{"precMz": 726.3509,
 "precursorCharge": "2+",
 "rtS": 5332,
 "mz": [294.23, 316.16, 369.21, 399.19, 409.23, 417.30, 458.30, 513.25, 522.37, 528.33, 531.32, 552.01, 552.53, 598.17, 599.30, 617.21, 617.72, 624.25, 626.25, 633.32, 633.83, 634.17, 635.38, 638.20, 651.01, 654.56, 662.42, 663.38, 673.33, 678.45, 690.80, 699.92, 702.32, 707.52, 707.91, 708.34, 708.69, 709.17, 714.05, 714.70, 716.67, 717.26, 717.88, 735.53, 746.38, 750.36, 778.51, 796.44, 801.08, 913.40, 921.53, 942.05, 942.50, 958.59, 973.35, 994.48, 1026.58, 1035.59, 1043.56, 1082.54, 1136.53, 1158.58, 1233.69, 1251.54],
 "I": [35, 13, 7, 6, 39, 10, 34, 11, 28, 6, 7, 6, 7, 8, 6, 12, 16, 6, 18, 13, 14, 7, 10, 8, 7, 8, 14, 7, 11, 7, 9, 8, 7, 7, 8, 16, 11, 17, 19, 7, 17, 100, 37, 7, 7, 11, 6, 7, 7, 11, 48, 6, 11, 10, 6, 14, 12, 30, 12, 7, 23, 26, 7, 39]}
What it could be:
  SLDTNGNDLLDFK, 99%
Mods: none | Formula: C62H98N16O24 | Monoisotopic mass: 1450.6940 Da | Precursor mass error: -4.6 ppm | Share of listed intensity explained: 53% | Species: Prymnesium parvum
Peak annotations: 294.23 -> y2 | 316.16 -> b3 | 399.19 -> b4-H2O | 409.23 -> y3 | 417.30 -> b4 | 513.25 -> b5-H2O | 522.37 -> y4 | 531.32 -> b5 | 626.25 -> y11(2+) | 635.38 -> y5 | 702.32 -> b7 | 717.26 -> prec-H2O(2+) | 750.36 -> y6 | 913.40 -> b9-NH3 | 921.53 -> y8 | 1026.58 -> b10-NH3 | 1035.59 -> y9 | 1043.56 -> b10 | 1136.53 -> y10 | 1158.58 -> b11 | 1233.69 -> y11-H2O | 1251.54 -> y11

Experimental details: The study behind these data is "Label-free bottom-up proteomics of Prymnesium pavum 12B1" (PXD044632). The analysed material came from Prymnesium parvum. Recorded for this sample: strain: 12B1; material: lyophilized cell pellet; extract: tryptic peptides (urea/SDS lysate). Digest: trypsin. The fragmentation method was CID, and the measurements were made on Orbitrap Fusion. The fragment scans are low resolution (about ±0.5 m/z).